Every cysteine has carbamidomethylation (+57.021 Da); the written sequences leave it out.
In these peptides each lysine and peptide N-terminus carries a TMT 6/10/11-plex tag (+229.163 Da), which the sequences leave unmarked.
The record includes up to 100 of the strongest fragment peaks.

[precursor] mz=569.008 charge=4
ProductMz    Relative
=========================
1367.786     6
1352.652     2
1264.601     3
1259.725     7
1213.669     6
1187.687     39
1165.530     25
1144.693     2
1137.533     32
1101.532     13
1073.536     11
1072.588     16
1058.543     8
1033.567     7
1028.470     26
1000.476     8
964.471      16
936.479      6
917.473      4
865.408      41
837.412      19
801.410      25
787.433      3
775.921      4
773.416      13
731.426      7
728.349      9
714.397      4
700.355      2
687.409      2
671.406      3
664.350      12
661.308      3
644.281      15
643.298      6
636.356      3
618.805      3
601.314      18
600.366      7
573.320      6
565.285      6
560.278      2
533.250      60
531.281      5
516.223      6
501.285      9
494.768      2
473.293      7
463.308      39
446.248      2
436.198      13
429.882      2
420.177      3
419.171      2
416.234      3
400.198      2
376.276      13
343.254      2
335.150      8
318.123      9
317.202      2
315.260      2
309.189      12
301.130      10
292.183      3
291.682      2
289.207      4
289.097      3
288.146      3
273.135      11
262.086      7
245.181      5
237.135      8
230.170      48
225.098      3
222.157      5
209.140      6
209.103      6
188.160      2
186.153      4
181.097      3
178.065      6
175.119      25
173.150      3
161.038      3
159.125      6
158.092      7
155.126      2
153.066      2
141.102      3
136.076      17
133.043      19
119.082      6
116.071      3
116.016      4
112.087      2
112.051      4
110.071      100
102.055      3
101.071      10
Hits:
1. SM[Oxidation]TYHYHVSTCQPTCR - high, 99%
Modified residues: oxidation on M2 | Calculated mass: 2272.0026 Da | Matched intensity: 60% | Bonds covered: 12 of 15 | Taxon: Homo sapiens
What each peak is:
imm(Q)	101.07
imm(H)	110.07
imm(R-NH3)	112.09
imm(C(cam))	133.04
imm(Y)	136.08
y1-NH3	158.09
y1	175.12
whole tag	230.17
a1	289.21
b1	317.20
y2-NH3	318.12
y2	335.15
internal YHV	400.20
y3-NH3	419.17
y3	436.20
b3-CH4SO	501.29
y4-NH3	516.22
y4	533.25
b3	565.29
y5-H2O	643.30
y5-NH3	644.28
y5	661.31
b4-CH4SO	664.35
a4	700.36
b4	728.35
b5-CH4SO	801.41
a5	837.41
b5	865.41
b6-CH4SO	964.47
a6	1000.48
b6	1028.47
b7-CH4SO	1101.53
a7	1137.53
b7	1165.53
b8	1264.60

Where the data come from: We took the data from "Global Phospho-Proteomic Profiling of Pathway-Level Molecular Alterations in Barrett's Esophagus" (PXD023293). The sample was obtained from Homo sapiens. Sample details: material: esophageal biopsy; multiplexed: Barrett's esophagus, paired adjacent normal and non-Barrett's control biopsies. Cleaved with trypsin. Tandem mass spectra were obtained on Q Exactive HF-X. Peaks come from MaxQuant's processed lists, in which most multiply charged fragments are given as 1+.